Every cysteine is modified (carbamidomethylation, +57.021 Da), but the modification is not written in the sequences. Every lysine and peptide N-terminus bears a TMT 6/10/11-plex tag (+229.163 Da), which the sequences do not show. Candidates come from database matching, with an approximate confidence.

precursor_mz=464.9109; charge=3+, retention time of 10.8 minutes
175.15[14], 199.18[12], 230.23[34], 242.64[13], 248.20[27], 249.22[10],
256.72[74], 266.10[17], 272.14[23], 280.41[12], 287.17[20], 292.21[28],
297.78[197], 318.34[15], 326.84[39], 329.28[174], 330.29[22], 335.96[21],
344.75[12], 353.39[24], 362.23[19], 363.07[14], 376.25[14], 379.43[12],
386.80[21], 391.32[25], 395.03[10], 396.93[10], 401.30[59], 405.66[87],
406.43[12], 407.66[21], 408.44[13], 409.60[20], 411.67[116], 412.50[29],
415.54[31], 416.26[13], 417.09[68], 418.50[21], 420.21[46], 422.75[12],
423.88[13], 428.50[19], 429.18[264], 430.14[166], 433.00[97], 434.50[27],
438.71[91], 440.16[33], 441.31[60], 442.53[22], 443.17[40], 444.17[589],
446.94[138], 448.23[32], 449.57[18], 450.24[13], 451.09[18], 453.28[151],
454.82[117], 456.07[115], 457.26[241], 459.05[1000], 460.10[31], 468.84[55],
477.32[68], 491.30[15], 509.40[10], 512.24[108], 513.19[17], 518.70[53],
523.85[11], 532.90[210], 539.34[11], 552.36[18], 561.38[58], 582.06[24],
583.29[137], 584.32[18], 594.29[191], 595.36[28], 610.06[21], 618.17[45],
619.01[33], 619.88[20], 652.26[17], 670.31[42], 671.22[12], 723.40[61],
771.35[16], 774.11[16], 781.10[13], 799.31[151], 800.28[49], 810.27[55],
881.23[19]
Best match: GPQASEHQGPR
Conf.: 99%
PTMs: only the fixed ones | Precursor mass error: +0.0 ppm | Explained intensity: 47% | Backbone bonds with an ion: 8 of 10 | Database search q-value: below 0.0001 | Organism: Mus musculus | Order not shown by the fragments: P2-Q3, P10-R11
Interpreted peaks: 272.14 (y2) | 287.17 (b1) | 297.78 (y5^2+) | 329.28 (y3) | 405.66 (y7^2+) | 441.31 (y8^2+) | 457.26 (y4) | 459.05 (precursor-H2O^3+) | 468.84 (b7^2+) | 512.24 (b3) | 513.19 (b3 isotope) | 532.90 (b8^2+) | 561.38 (b9^2+) | 583.29 (b4) | 584.32 (b4 isotope) | 594.29 (y5) | 595.36 (y5 isotope) | 670.31 (b5) | 671.22 (b5 isotope) | 723.40 (y6) | 799.31 (b6) | 800.28 (b6 isotope) | 810.27 (y7)

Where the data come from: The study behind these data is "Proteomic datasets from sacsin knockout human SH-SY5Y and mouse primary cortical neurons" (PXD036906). Sample: Mus musculus. Cleaved with trypsin. Fragmentation = CID. The fragment scans are low resolution (about ±0.5 m/z).